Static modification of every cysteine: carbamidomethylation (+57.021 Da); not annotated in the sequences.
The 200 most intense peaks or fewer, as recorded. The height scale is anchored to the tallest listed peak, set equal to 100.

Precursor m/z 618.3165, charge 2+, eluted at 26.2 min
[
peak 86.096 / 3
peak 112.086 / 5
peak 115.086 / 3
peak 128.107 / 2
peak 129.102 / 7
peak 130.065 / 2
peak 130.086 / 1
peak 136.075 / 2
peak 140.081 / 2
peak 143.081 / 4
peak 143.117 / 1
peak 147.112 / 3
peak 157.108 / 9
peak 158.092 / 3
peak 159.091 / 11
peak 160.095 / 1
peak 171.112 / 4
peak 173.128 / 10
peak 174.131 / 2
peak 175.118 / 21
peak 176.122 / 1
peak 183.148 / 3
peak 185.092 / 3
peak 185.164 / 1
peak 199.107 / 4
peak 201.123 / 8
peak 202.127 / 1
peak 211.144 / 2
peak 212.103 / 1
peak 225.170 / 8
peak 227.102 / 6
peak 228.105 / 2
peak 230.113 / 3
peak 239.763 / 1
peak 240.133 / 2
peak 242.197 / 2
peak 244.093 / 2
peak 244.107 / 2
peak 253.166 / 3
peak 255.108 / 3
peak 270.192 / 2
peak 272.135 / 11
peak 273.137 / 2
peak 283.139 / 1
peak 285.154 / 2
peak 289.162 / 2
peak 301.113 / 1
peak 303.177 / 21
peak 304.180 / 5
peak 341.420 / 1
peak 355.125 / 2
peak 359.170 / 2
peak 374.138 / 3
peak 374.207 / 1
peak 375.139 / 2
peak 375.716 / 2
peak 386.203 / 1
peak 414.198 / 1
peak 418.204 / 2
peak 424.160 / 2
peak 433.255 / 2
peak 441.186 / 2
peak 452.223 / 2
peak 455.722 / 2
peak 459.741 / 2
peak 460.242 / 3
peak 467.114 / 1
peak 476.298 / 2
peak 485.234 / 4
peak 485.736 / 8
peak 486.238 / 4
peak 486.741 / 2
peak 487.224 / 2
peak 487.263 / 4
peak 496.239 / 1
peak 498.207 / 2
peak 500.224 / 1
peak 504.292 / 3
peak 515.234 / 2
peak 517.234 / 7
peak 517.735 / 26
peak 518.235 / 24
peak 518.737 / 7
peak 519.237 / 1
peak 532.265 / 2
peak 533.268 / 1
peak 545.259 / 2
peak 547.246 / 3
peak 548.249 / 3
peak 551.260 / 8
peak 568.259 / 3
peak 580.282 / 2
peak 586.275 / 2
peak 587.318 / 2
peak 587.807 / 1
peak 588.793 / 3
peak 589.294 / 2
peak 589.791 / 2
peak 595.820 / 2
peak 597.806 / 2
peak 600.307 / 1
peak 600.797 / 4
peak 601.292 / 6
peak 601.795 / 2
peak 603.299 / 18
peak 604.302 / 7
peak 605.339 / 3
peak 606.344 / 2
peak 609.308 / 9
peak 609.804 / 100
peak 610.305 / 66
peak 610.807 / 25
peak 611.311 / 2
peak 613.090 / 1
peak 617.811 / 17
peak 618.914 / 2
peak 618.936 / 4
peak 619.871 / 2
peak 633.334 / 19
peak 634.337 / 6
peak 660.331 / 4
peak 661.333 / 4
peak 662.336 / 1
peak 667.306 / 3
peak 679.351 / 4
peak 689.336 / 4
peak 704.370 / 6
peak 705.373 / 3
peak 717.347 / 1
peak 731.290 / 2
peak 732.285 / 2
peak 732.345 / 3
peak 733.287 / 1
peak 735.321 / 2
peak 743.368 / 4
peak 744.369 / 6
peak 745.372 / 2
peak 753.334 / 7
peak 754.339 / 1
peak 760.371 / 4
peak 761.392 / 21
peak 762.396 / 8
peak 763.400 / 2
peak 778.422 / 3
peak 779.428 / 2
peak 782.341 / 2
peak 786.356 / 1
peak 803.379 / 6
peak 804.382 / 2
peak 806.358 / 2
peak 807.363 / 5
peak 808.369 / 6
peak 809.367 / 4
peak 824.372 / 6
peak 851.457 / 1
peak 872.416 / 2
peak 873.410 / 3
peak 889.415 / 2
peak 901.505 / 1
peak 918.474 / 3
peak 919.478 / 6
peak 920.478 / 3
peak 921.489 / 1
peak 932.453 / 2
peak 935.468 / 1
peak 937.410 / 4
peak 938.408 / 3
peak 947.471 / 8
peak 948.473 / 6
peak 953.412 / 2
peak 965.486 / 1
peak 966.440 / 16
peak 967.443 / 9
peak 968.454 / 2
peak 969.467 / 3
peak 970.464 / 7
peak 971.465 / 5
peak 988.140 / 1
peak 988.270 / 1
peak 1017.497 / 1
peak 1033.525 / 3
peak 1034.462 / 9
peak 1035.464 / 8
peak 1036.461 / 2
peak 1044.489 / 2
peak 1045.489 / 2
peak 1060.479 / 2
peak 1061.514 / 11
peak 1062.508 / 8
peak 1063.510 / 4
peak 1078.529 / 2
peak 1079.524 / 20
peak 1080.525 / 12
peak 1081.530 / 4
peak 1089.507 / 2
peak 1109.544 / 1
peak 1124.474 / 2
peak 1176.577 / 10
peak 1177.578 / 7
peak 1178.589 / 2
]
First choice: RIYAEAGWNR, probability 50% / RLYAEAGWNR, probability 50%
These differ only by I and L, which have the same mass.
Peak annotations (best match): 86.096 (Imm-L/I), 112.086 (Imm-R-NH3), 136.075 (Imm-Y), 157.108 (y1-H2O), 158.092 (y1-NH3), 159.091 (Imm-W), 160.095 (Imm-W iso1), 175.118 (y1), 176.122 (y1 iso1), 242.197 (a2), 244.107 (int(GW)), 253.166 (b2-NH3), 270.192 (b2), 272.135 (y2-NH3), 273.137 (y2-NH3 iso1), 289.162 (y2), 433.255 (b3), 476.298 (a4), 487.263 (b4-NH3), 504.292 (b4), 515.234 (y4-NH3), 532.265 (y4), 533.268 (y4 iso1), 586.275 (y5-NH3), 603.299 (y5), 604.302 (y5 iso1), 605.339 (a5), 606.344 (a5 iso1), 609.308 (prec-H2O^2), 609.804 (prec-NH3^2), 610.305 (prec-NH3^2 iso1), 610.807 (prec-NH3^2 iso2), 611.311 (prec-NH3^2 iso3), 633.334 (b5), 634.337 (b5 iso1), 704.370 (b6), 705.373 (b6 iso1), 732.345 (y6), 744.369 (b7-NH3), 745.372 (b7-NH3 iso1), 761.392 (b7), 762.396 (b7 iso1), 763.400 (b7 iso2), 786.356 (y7-NH3), 803.379 (y7), 804.382 (y7 iso1), 919.478 (a8), 920.478 (a8 iso1), 921.489 (a8 iso2), 947.471 (b8), 948.473 (b8 iso1), 966.440 (y8), 967.443 (y8 iso1), 968.454 (y8 iso2), 1033.525 (a9), 1044.489 (b9-NH3), 1045.489 (b9-NH3 iso1), 1061.514 (b9), 1062.508 (b9 iso1), 1063.510 (b9 iso2), 1079.524 (y9), 1080.525 (y9 iso1), 1081.530 (y9 iso2)

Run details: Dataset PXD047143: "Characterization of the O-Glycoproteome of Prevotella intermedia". The biological source of the sample is Prevotella intermedia ATCC 25611 = DSM 20706. Recorded for this sample: strain: ATCC 25611. Protease: trypsin. Instrument for these spectra: Orbitrap Fusion Lumos.